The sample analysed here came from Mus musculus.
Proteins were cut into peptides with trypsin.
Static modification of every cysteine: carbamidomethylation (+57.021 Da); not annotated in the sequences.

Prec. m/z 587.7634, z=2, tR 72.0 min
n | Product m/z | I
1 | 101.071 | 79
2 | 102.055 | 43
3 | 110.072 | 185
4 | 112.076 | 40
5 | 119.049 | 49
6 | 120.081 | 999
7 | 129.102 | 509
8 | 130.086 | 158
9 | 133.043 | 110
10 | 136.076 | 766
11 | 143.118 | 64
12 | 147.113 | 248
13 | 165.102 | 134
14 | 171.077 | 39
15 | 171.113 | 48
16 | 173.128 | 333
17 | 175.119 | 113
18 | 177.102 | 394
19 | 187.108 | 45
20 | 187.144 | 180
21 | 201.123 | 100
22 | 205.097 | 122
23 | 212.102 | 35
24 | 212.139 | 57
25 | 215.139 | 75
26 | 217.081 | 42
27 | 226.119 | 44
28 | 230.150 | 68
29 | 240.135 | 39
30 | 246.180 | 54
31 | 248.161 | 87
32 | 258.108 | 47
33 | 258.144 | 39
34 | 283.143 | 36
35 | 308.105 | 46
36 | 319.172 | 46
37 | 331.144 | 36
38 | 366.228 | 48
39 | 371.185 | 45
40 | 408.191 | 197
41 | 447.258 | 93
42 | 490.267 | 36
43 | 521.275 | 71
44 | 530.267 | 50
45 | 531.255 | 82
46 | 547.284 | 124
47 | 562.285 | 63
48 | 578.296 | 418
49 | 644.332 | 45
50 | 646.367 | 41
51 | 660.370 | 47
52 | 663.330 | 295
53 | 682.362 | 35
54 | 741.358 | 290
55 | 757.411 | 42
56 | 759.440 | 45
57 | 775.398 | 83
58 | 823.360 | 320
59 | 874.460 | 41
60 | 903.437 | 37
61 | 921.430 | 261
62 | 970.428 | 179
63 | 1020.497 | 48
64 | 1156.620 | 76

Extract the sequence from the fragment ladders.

Precursor: m/z 587.7634; charge: 2+; neutral mass: 1173.512 Da.

y series from the C-terminal end, starting value H2O + H+ (19.018):
y1 147.113: +128.095 = K
y2 246.180: +99.067 = V
y4 447.258: +201.078 = a gap, perhaps N + S
y5 562.285: +115.027 = D
y6 663.330: +101.045 = T
y7 823.360: +160.030 = C(+57.02)
y8 970.428: +147.068 = F
From the end of the y ladder to the whole peptide (MH+): 204.09 = a gap, perhaps F + G

These singly charged ions give only part of the sequence: [204.09]FCTD[201.078]VK.

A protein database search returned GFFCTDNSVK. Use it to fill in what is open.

GF accounts for the 204.09 gap (calc. 204.090).
NS accounts for the 201.078 gap (calc. 201.075).
Total: 1173.512 Da calculated, 1173.512 Da from the precursor.

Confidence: 0.99
Fragment assignments:
120.081	imm(F)
129.102	y1-H2O+
130.086	y1-NH3+
133.043	imm(C(cam))
147.113	y1+
177.102	a2+
205.097	b2+
246.180	y2+
447.258	y4+
562.285	y5+
663.330	y6+
823.360	y7+
970.428	y8+
Likely also present: KIQESYGDVYGICTK [z=3] - y2+ 248.161, y3+ 408.191, y4+ 521.275, y5+ 578.296, y6+ 741.358, b8+ 921.430, b9+ 1020.497